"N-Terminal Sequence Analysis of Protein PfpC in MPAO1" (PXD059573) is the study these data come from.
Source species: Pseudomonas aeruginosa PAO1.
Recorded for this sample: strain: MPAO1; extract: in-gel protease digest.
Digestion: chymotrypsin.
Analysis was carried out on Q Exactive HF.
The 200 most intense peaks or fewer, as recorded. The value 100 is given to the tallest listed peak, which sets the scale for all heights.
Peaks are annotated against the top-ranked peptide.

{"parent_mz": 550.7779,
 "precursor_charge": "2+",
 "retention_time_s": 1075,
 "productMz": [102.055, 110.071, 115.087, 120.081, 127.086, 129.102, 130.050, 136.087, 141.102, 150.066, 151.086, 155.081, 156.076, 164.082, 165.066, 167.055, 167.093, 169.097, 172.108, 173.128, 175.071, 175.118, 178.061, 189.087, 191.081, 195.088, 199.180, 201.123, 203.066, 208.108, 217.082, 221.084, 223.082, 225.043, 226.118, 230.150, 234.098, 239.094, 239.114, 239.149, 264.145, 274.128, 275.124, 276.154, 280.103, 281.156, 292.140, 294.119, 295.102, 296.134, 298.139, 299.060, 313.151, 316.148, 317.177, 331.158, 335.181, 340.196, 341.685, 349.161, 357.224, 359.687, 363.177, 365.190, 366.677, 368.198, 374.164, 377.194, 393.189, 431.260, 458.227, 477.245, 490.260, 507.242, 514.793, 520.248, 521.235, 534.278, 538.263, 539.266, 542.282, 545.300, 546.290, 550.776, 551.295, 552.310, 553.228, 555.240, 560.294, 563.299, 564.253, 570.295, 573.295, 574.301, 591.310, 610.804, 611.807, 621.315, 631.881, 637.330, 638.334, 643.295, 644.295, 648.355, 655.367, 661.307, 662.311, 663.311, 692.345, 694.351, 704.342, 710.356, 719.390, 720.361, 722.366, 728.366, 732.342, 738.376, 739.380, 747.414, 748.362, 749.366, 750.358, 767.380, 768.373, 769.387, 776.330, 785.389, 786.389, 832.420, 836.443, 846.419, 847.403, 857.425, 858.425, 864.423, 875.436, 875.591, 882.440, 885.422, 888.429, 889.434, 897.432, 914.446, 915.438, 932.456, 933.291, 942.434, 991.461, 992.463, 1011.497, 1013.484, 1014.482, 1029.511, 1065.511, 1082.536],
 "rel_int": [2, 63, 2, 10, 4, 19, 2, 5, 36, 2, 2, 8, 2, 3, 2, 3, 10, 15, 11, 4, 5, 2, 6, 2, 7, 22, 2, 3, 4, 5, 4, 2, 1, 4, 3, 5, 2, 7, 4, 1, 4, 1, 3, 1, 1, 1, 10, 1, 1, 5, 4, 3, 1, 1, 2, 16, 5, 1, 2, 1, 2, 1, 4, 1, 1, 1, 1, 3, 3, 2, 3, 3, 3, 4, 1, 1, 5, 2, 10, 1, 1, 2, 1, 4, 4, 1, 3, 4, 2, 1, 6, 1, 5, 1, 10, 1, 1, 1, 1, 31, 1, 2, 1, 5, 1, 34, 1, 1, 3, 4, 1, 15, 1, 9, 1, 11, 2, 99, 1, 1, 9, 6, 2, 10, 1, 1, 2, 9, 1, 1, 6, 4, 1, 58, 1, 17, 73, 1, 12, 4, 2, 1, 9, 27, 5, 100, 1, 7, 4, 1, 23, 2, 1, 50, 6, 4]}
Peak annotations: y4 538.263 | y5 637.330 | y6 738.376 | y7 875.436 | y8 932.456 | y9 1029.511 | b2 169.097 | b3 226.118 | b4 363.177 | b7 719.390 | y4-H2O 520.248 | y4-NH3 521.235 | y6-H2O 720.361 | y7-H2O 857.425 | y8-H2O 914.446 | y8-NH3 915.438 | y9-H2O 1011.497 | b2-H2O 151.086 | b3-H2O 208.108 | a2 141.102 | a4 335.181 | parent²⁺ 550.776 | internal PG-CO 127.086 | internal PG 155.081 | internal GH-CO 167.093 | internal TV-CO 173.128 | internal SE-CO 189.087 | internal GH 195.088 | internal TV 201.123 | internal SE 217.082 | internal HT 239.114 | internal PGH 292.140 | internal GHT 296.134 | internal TVR 357.224 | internal PGHT 393.189 | internal PGHTVR 648.355 | immonium E 102.055 | immonium H 110.071 | immonium F 120.081 | y4+i 539.266 | y5+i 638.334 | y6+i 739.380 | y7-H2O+i 858.425
Peptide: APGHTVRSEF [very strong]
Formula: C48H73N15O15 | Calculated mass: 1099.5411 Da | Intensity explained: 64% | Cleavages seen: 7 of 9 | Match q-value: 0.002 | Protein match: Ketol-acid reductoisomerase (NADP(+)) (ilvC, Q9HVA2) | Position in protein: 131-140 | Observed mass: 1099.541 Da